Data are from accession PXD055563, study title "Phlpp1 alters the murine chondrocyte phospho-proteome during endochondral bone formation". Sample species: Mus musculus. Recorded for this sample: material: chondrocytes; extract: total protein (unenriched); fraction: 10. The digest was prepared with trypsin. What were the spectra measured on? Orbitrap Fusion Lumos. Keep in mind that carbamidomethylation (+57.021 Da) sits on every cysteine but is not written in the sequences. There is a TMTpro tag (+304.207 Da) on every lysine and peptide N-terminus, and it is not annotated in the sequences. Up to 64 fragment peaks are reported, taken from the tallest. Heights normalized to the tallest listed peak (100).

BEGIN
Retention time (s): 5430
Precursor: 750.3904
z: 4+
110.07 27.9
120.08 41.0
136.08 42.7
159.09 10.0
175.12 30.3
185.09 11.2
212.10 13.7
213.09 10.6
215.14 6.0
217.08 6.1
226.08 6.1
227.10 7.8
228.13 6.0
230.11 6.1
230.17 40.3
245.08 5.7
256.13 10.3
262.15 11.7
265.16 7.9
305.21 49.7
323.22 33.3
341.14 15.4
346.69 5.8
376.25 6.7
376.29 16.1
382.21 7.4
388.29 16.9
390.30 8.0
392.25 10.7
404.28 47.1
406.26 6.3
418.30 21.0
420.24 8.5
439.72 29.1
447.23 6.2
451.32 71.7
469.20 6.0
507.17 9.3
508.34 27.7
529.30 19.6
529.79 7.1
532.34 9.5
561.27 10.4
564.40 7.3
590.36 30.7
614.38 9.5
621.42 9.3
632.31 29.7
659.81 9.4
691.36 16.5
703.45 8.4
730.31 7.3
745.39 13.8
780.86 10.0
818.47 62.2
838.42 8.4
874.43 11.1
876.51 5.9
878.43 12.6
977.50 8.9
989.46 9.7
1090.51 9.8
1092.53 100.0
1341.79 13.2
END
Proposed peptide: SHYADVDPENQNFLLESNLGK
Confidence: 0.99
Other candidates: n/a
Monoisotopic mass: 2997.5329 Da | Precursor error: -0.1 ppm | Share of listed intensity explained: 47% | Bonds covered: 12 of 20 | Source protein: Sodium-coupled neutral amino acid symporter 2 (Slc38a2, Q8CFE6) | Species: Mus musculus
Annotated peaks:
451.32 → y1 +K
508.34 → y2 +G
621.42 → y3 +L
392.25 → b1 +S
529.30 → b2 +H
265.16 → b2^2
346.69 → b3^2 +Y
382.21 → b4^2 +A
878.43 → b5 +D
439.72 → b5^2
977.50 → b6 +V
1092.53 → b7 +D
659.81 → b9^2 +PE
780.86 → b11^2 +NQ
745.39 → b4-H2O
341.14 → int PEN
469.20 → int PENQ
730.31 → int PENQNF
110.07 → Imm-H
120.08 → Imm-F
136.08 → Imm-Y
305.21 → tag ion